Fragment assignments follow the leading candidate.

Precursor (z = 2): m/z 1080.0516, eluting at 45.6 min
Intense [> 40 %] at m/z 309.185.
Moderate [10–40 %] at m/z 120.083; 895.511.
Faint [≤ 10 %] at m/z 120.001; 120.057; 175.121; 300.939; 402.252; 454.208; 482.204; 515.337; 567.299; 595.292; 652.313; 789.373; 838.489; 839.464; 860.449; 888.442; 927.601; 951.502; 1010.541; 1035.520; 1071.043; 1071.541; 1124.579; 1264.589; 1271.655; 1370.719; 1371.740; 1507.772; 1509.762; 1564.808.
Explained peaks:
| m/z | ion |
|---|---|
| 175.121 | y1 +R |
| 402.252 | y4 +GGL |
| 515.337 | y5 +L |
| 838.489 | y8 +PPE |
| 895.511 | y9 +G |
| 1010.541 | y10 +D |
| 1124.579 | y11 +N |
| 1271.655 | y12 +F |
| 1370.719 | y13 +V |
| 1564.808 | y15 +GH |
| 951.502 | y18(2+) +SHL |
| 482.204 | b5 |
| 595.292 | b6 +L |
| 652.313 | b7 +G |
| 789.373 | b8 +H |
| 888.442 | b9 +V |
| 1035.520 | b10 +F |
| 1264.589 | b12 +ND |
| 454.208 | a5 |
| 567.299 | a6 |
| 860.449 | a9 |
| 1071.043 | p-H2O(2+) |
| 1071.541 | p-NH3(2+) |
| 120.083 | immonium F |
ID: AADSHLGHVFNDGPPELGGLR
Est. probability: 99%
Formula: C94H143N29O30
Calculated monoisotopic mass: 2158.0556 Da
Precursor error: +15.3 ppm
Cleavages seen: 13 of 20
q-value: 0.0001
Protein: Peptide methionine sulfoxide reductase MsrB (msrB, A0A2R8A1G6)
Location: 96-116
Organism: Carnobacterium divergens
Order not shown by the fragments: A1-D3, S4-H5, P14-E16, G18-L20

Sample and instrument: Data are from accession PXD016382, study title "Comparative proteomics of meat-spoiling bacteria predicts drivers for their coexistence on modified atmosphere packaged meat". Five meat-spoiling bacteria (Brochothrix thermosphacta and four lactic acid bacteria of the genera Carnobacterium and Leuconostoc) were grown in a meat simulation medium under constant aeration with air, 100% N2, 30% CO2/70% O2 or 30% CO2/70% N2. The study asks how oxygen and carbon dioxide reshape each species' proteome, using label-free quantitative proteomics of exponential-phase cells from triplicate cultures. Sample details: material: bacterial cells; medium: meat simulation medium; time: exponential growth phase. Protease: trypsin. The spectra come from Q Exactive HF-X, and fragmentation was by HCD.